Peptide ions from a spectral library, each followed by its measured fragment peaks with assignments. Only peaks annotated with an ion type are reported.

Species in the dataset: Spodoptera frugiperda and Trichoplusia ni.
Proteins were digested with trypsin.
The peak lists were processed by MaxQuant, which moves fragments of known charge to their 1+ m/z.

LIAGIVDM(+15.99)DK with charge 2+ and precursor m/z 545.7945
129.1023 24 y1-H2O
130.0863 14 y1-NH3
147.1127 24 y1
199.1804 100 a2
227.1752 28 b2
242.1497 15 int. IAG
245.1134 7 y2-NH3
262.1394 6 y2
345.1762 12 y3-CH4SO
409.1742 14 y3
460.2032 13 y4-CH4SO
524.2006 15 y4
559.2726 16 y5-CH4SO
623.2689 16 y5
729.3781 13 y7-CH4SO
793.3735 11 y7
800.4135 44 y8-CH4SO
864.4119 26 y8
Posterior probability: 99%